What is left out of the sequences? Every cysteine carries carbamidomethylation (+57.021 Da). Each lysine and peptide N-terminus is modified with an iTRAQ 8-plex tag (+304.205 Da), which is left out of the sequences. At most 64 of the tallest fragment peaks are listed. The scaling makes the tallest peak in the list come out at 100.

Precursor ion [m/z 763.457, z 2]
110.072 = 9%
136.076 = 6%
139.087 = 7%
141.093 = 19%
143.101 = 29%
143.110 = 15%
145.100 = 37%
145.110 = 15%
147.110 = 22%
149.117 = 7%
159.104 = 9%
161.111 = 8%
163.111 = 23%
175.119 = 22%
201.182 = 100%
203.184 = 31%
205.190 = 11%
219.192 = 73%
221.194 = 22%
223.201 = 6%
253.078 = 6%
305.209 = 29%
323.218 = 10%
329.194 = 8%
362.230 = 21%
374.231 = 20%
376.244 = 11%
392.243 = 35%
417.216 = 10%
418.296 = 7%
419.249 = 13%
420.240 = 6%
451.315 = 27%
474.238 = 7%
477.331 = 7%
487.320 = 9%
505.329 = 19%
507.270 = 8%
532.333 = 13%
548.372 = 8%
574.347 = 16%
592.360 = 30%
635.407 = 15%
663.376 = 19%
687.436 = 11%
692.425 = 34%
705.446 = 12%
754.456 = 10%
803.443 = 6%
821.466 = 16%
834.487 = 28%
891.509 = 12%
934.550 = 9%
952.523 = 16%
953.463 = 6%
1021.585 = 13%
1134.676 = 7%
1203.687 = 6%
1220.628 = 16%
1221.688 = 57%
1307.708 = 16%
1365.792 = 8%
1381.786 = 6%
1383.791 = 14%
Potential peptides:
1. SLSIEGPSK | very strong, 99%
Modifications: only the fixed ones
Formula: C53[13C]14H116N16[15N]2O21
Calculated mass: 1524.8973 Da
Bond coverage: 7 of 8
Source protein: Putative filamin-A isoform X4 (C7M84_021889, A0A3R7Q393)
Organism: Penaeus vannamei
Specificity: one end was not made by the enzyme
Order taken from the database: P7-S8
Ions assigned:
ion	m/z
b1	392.243
y1	451.315
a2	477.331
b2-H2O	487.320
b2	505.329
b3-H2O	574.347
b3	592.360
y3	635.407
b4-H2O	687.436
y4	692.425
b4	705.446
precursor-H2O++	754.456
y5	821.466
b5	834.487
b6	891.509
y6	934.550
y7	1021.585
y8	1134.676

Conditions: Sample source (organism): Penaeus vannamei. Sample details: material: hepatopancreas; treatment: white spot syndrome virus infection; time: 12 h post infection. Protease: trypsin. Mass spectrometer: Q Exactive HF.